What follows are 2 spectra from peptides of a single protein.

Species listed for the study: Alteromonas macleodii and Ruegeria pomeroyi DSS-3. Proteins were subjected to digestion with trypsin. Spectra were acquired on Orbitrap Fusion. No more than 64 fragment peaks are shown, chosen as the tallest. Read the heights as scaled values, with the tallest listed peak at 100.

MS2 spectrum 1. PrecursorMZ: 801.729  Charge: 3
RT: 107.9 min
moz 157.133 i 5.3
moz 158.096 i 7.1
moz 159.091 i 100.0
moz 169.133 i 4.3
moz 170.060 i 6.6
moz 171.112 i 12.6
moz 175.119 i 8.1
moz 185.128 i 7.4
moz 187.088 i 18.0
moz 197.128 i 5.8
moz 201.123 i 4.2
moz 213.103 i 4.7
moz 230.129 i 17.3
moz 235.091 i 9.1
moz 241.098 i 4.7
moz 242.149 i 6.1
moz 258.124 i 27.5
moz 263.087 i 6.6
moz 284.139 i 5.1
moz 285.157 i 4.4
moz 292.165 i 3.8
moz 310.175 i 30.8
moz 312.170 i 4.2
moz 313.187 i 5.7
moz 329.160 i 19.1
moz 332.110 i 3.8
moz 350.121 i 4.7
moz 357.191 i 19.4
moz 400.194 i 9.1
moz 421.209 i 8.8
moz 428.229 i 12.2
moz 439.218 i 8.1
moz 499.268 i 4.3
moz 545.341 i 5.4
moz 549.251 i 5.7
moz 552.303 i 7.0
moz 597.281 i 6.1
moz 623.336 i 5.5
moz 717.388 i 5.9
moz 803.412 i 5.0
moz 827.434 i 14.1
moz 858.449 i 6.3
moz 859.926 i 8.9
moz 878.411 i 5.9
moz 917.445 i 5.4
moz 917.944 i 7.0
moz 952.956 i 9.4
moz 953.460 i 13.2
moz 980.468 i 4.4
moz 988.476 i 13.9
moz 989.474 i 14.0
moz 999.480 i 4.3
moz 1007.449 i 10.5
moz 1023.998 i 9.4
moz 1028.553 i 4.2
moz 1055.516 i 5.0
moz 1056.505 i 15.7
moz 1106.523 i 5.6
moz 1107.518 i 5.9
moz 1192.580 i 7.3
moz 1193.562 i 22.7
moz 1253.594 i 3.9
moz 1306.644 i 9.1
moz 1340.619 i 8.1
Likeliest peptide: VAWAAADNGLQIHGGN(deam)GFALEYK, 0.98
Assigned peaks:
ion	m/z
imm W	159.091
y2	310.175
internal AW	258.124
y11	1193.562
b3	357.191
internal AWA	329.160
internal AW-CO	230.129
y10	1056.505
y7	827.434
y19++	988.476
y18++ isotope	953.460
b2	171.112
b4	428.229
y20++	1023.998
y18++	952.956
y12	1306.644
y16++	859.926
y3-H2O	421.209
y3	439.218
internal AL	185.128
y4	552.303
y17++ isotope	917.944
internal LQ	242.149
y11++	597.281
y5	623.336
y17++	917.445
internal AL-CO	157.133
internal NGL	285.157
y9	999.480
b5	499.268
y5++	312.170
y2-H2O	292.165

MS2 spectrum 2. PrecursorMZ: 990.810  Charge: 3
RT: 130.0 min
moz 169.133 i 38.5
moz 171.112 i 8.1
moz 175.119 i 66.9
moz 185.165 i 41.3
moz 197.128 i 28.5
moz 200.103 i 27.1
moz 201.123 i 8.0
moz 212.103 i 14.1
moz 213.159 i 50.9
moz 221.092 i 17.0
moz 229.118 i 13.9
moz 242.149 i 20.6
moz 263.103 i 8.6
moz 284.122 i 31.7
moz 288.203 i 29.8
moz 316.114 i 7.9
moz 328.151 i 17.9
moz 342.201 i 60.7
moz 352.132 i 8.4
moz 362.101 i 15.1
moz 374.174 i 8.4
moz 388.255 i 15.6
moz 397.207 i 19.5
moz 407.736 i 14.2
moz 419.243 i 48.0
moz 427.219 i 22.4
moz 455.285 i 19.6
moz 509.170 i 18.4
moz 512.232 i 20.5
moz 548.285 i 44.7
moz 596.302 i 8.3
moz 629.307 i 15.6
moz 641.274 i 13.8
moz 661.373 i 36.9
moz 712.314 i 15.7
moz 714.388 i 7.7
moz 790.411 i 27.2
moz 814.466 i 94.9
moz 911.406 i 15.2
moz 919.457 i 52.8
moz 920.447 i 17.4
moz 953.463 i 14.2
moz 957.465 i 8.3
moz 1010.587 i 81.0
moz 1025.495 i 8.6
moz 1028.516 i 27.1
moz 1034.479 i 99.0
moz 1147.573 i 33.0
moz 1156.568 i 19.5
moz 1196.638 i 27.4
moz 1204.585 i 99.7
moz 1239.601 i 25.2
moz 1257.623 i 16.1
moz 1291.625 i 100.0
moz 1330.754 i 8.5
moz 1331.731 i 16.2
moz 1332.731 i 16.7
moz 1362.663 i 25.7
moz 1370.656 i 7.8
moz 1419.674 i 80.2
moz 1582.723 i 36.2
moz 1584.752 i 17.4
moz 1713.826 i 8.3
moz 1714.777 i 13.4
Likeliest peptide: LVELMQDQAGATMYGASGLDEELEMIR, 0.90
Assigned peaks:
ion	m/z
y11	1291.625
y10	1204.585
y8	1034.479
y13	1419.674
y1	175.119
b3	342.201
y7	919.457
b2	213.159
y3	419.243
y4	548.285
a2	185.165
y5	661.373
y14	1582.723
y9	1147.573
y2	288.203
y6	790.411
internal QA	200.103
b9	1028.516
y12	1362.663
b12-H2O	1239.601
b4	455.285
b11	1156.568
internal YG	221.092
b12	1257.623
internal VE	229.118
internal MYG	352.132
internal ELM	374.174
b8	957.465
internal GL	171.112
internal VE-CO	201.123
b13-H2O	1370.656
b6	714.388

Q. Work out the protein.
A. Isobutyryl-CoA dehydrogenase (SPO0693, Q5LVK7, Ruegeria pomeroyi).

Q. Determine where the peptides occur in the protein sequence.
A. LVELMQDQAGATMYGASGLDEELEMIR (161-187), VAWAAADNGLQIHGGNGFALEYK (511-533).

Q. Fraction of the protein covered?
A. 50 out of 564 residues (9%).